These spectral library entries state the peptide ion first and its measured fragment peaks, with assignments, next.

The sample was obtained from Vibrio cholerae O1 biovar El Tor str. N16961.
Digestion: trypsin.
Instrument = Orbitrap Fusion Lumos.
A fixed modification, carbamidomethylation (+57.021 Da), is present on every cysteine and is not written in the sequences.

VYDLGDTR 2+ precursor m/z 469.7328
BEGIN PEAKS
    882.373, 4
    839.391, 40 <y7+>
    709.365, 3
    687.405, 20
    676.326, 100 <y6+>
    659.301, 4 <y6-NH3+>
    597.801, 22
    591.300, 8
    590.287, 4
    574.301, 4
    571.391, 5
    561.299, 45 <y5+>
    559.349, 6
    556.299, 4
    541.253, 17
    505.739, 6
    460.732, 4 <p-H2O++>
    452.283, 4
    448.216, 20 <y4+>
    447.728, 6
    439.723, 5
    417.709, 4
    416.724, 7
    378.166, 15 <b3+>
    371.194, 4
    361.221, 4
    357.176, 12
    308.125, 4
    288.203, 5
    279.098, 7 <YD internal>
    276.167, 89 <y2+>
    263.139, 12 <b2+>
    258.107, 3
    251.103, 6 <YD-CO internal>
    248.161, 3
    237.134, 5
    235.144, 69 <a2+>
    229.118, 4 <DL internal>
    228.134, 17
    223.107, 5
    215.139, 5
    214.117, 4
    211.108, 6
    201.123, 6 <DL-CO internal>
    199.107, 3
    197.128, 5
    186.124, 19
    185.165, 5
    183.113, 5
    175.119, 24 <y1+>
    173.128, 5
    158.092, 4 <y1-NH3+>
    147.113, 10
    145.097, 3
    143.118, 3
    141.102, 4
    136.076, 81 <Y immonium>
    130.086, 5
    129.103, 19
    120.081, 18
    110.072, 11
    105.066, 13
    102.055, 4
    101.071, 3
END PEAKS
Confidence: 99%

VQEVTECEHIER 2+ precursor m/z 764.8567
BEGIN PEAKS
    1412.614, 4 <y11-NH3+>
    1301.582, 76 <y10+>
    1284.573, 6
    1283.594, 10
    1172.536, 53 <y9+>
    1154.542, 4
    1128.507, 4
    1127.492, 3
    1112.486, 6
    1093.101, 3
    1074.721, 3
    1073.469, 100 <y8+>
    1055.459, 3 <y8-H2O+>
    998.426, 4
    972.424, 29 <y7+>
    955.431, 3
    888.450, 3
    843.377, 30 <y6+>
    755.855, 4 <p-H2O++>
    747.343, 6
    738.832, 3
    732.377, 4
    706.814, 27 <y11-NH3++>
    706.317, 13 <y11-H2O++>
    703.347, 2
    700.379, 3
    697.812, 5
    697.305, 3
    683.347, 10 <y5+>
    664.329, 3
    651.292, 9 <y10++>
    644.335, 3
    642.291, 7 <y10-H2O++>
    586.778, 8 <y9++>
    554.305, 19 <y4+>
    537.237, 5 <y8++>
    456.249, 6 <b4+>
    440.215, 3
    428.249, 3 <a4+>
    417.249, 9 <y3+>
    416.558, 2
    357.226, 3
    357.177, 55 <b3+>
    340.153, 7 <b3-NH3+>
    339.168, 5 <b3-H2O+>
    317.146, 2
    312.155, 5
    304.161, 10 <y2+>
    294.145, 3
    258.109, 13 <QE internal>
    244.166, 4
    240.098, 3 <QE-H2O internal>
    228.135, 61 <b2+>
    224.008, 3
    211.108, 21 <b2-NH3+>
    201.124, 5 <VT internal>
    200.139, 5 <a2+>
    194.081, 5
    183.114, 2 <VT-H2O internal>
    175.119, 12 <y1+>
    147.113, 4
    129.102, 3
    117.103, 18
    110.071, 3 <H immonium>
END PEAKS
Confidence: 99%

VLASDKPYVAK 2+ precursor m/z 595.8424
BEGIN PEAKS
    1091.613, 11 <y10+>
    1044.568, 7 <b10+>
    989.513, 13
    978.527, 100 <y9+>
    973.537, 8 <b9+>
    960.512, 12 <y9-H2O+>
    945.516, 6
    907.489, 42 <y8+>
    903.467, 5
    892.452, 19
    874.462, 8 <b8+>
    832.418, 11
    820.457, 16 <y7+>
    800.400, 4
    761.386, 20
    748.411, 5
    733.390, 4
    705.433, 19 <y6+>
    690.347, 7
    662.325, 4
    619.370, 6
    586.831, 9
    585.352, 5
    577.335, 33 <y5+>
    546.309, 47 <y10++>
    531.296, 5
    495.256, 44
    489.766, 46 <y9++>
    488.289, 5 <KPYV internal>
    480.763, 8 <y9-H2O++>
    454.250, 15 <y8++>
    446.732, 8
    410.998, 4
    401.215, 8
    360.193, 6 <PYV internal>
    357.068, 38
    355.070, 29
    317.222, 4 <y3+>
    301.061, 4
    299.063, 8
    288.203, 5
    287.009, 12
    285.012, 8
    284.198, 9 <b3+>
    261.127, 6
    239.096, 8
    223.082, 4
    221.084, 6
    218.150, 20 <y2+>
    213.160, 58 <b2+>
    201.123, 4 <y2-NH3+>
    201.088, 4
    185.165, 89 <a2+>
    185.130, 4 <LA internal>
    175.119, 9
    173.092, 5
    159.077, 5 <AS internal>
    157.133, 4 <LA-CO internal>
    147.113, 20 <y1+>
    136.076, 6 <Y immonium>
    130.087, 8 <y1-NH3+>
    129.103, 31 <y1-H2O+>
    110.071, 6
    106.086, 5
END PEAKS
Confidence: 99%

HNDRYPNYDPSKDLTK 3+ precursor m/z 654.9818
BEGIN PEAKS
    1175.490, 33 <b9+>
    1171.539, 9
    1170.551, 35
    1169.536, 8
    1038.428, 22
    1020.457, 10
    1011.507, 8
    1010.518, 18
    1008.520, 16
    1002.419, 7
    944.508, 7
    924.381, 7
    919.418, 8
    918.381, 13
    917.372, 8
    913.445, 28 <y15++>
    897.418, 16
    896.436, 19
    895.429, 12
    858.889, 9
    856.410, 9 <y14++>
    818.415, 9
    801.852, 15 <b13++>
    793.343, 10 <b13-NH3++>
    788.456, 48 <y7+>
    770.440, 7 <y7-H2O+>
    756.322, 9
    649.311, 23 <p-NH3+++>
    648.977, 14 <p-H2O+++>
    645.299, 10
    642.345, 7 <PSKDLT internal>
    636.781, 9 <b10++>
    633.311, 39
    624.304, 18
    619.306, 7
    606.354, 9
    588.247, 62 <b9++>
    572.929, 6
    541.789, 10
    541.296, 24 <PSKDL internal>
    534.900, 6
    516.734, 8
    500.280, 11
    476.269, 9 <y4+>
    449.202, 16 <b7++>
    428.212, 9 <DPSK internal>
    394.729, 17 <y7++>
    361.246, 13 <y3+>
    300.093, 11
    299.097, 8
    298.097, 19
    291.167, 12
    252.108, 10 <b2+>
    248.161, 19 <y2+>
    230.149, 7 <y2-H2O+>
    178.361, 7
    175.118, 8
    155.093, 12
    147.113, 28 <y1+>
    138.065, 6
    136.075, 11 <Y immonium>
    130.087, 13 <y1-NH3+>
    129.103, 30 <y1-H2O+>
    110.072, 100 <H immonium>
END PEAKS
Confidence: 99%